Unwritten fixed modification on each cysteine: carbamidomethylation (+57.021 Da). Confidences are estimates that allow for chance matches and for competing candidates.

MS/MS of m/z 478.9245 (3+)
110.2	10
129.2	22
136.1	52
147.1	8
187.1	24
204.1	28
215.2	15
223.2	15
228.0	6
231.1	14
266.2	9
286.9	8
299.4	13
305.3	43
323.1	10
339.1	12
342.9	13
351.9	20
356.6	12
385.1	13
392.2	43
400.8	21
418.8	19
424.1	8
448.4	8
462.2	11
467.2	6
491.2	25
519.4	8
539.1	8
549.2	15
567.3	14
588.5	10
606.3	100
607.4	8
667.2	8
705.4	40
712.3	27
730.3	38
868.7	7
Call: KHTLSYVDVSTGK 0.99
Modified residues: none
Molecular formula: C63H103N17O21
Mass error: +0.2 ppm
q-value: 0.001
Observed mass: 1433.752 Da
What each peak is:
y6 606.3
Y immonium 136.1
y3 305.3
y4 392.2
y7 705.4
b6 730.3
y2 204.1
b6-H2O 712.3
y5 491.2
y2-NH3 187.1
b5-H2O 549.2
b5 567.3
a3 339.1
b4-H2O 462.2
H immonium 110.2
b2 266.2
y1 147.1

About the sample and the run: Cell line lysates digested to peptides, analysed on an Orbitrap Fusion Lumos; includes stable isotope labelled and PRM assays; these runs are reprocessed search results. Proteins were digested with trypsin. Data were collected on Orbitrap Fusion Lumos. Fragment tolerance: 0.5 m/z.